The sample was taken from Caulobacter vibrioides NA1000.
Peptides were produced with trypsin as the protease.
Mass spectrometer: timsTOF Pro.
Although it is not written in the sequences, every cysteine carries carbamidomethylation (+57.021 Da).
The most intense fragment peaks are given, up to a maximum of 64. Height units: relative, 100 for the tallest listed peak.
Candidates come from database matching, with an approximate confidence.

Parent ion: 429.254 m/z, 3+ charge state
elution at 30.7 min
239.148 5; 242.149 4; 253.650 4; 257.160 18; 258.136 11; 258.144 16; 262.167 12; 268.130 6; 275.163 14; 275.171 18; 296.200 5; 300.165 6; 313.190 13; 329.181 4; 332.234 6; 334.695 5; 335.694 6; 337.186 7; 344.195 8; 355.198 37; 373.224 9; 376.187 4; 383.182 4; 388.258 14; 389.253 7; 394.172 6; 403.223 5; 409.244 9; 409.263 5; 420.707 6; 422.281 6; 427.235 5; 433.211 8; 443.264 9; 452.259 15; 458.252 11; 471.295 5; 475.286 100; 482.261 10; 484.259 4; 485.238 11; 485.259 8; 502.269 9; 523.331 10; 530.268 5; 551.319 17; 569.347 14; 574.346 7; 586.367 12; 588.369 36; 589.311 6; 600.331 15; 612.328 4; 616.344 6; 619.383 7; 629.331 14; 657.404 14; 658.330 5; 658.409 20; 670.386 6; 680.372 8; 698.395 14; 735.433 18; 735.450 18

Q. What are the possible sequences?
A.
1. PKEPVFISIQK	0.99

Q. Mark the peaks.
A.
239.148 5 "unassigned"; 242.149 4 "IQ internal"; 253.650 4 "unassigned"; 257.160 18 "y2-H2O"; 258.136 11 "unassigned"; 258.144 16 "y2-NH3"; 262.167 12 "unassigned"; 268.130 6 "unassigned"; 275.163 14 "unassigned"; 275.171 18 "y2"; 296.200 5 "unassigned"; 300.165 6 "unassigned"; 313.190 13 "unassigned"; 329.181 4 "SIQ internal"; 332.234 6 "unassigned"; 334.695 5 "unassigned"; 335.694 6 "unassigned"; 337.186 7 "b3-H2O"; 344.195 8 "PVF internal"; 355.198 37 "b3"; 373.224 9 "unassigned"; 376.187 4 "unassigned"; 383.182 4 "unassigned"; 388.258 14 "y3"; 389.253 7 "unassigned"; 394.172 6 "unassigned"; 403.223 5 "unassigned"; 409.244 9 "y7-NH3^2+"; 409.263 5 "unassigned"; 420.707 6 "unassigned"; 422.281 6 "unassigned"; 427.235 5 "unassigned"; 433.211 8 "unassigned"; 443.264 9 "unassigned"; 452.259 15 "b4"; 458.252 11 "y4-NH3"; 471.295 5 "unassigned"; 475.286 100 "y4"; 482.261 10 "unassigned"; 484.259 4 "unassigned"; 485.238 11 "unassigned"; 485.259 8 "unassigned"; 502.269 9 "unassigned"; 523.331 10 "unassigned"; 530.268 5 "unassigned"; 551.319 17 "b5"; 569.347 14 "unassigned"; 574.346 7 "unassigned"; 586.367 12 "unassigned"; 588.369 36 "y5"; 589.311 6 "unassigned"; 600.331 15 "unassigned"; 612.328 4 "unassigned"; 616.344 6 "unassigned"; 619.383 7 "unassigned"; 629.331 14 "unassigned"; 657.404 14 "unassigned"; 658.330 5 "unassigned"; 658.409 20 "unassigned"; 670.386 6 "unassigned"; 680.372 8 "b6-H2O"; 698.395 14 "b6"; 735.433 18 "y6"; 735.450 18 "unassigned"

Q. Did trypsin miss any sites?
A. The missed-cleavage count is 1, with no cut after K2.

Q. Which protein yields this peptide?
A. ExbD-family protein (CCNA_00324, A0A0H3C4A4), residues 68 to 78.

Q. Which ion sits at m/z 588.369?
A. The signal at m/z 588.369 is annotated y5: the last 5 residues (ISIQK), charge 1+.